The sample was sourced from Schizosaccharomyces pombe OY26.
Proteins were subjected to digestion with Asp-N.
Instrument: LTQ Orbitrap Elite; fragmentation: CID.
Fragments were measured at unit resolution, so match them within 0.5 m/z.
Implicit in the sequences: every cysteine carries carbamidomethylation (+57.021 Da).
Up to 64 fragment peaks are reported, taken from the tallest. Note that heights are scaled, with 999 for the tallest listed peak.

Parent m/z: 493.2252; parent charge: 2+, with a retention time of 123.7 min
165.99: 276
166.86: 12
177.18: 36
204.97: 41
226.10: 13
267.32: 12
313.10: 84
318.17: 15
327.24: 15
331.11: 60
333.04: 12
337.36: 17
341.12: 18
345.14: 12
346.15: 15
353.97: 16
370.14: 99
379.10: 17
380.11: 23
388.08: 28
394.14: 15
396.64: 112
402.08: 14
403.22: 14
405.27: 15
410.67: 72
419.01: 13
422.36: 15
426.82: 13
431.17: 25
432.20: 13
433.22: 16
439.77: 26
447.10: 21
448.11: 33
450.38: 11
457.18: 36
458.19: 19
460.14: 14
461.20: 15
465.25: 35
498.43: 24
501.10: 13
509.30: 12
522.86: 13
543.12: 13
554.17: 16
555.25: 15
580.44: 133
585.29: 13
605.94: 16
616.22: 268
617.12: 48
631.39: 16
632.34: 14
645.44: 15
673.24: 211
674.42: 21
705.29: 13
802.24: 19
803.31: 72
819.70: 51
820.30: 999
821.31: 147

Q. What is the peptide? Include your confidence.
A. DPQFQGFF
Reliability: 99%

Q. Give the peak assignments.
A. b7 at 820.30 | y1 at 165.99 | b5 at 616.22 | b6 at 673.24 | b7 isotope at 821.31 | y3 at 370.14 | y2 or a3 at 313.10 | b7-NH3 at 803.31 | b5 isotope at 617.12 | b6 isotope at 674.42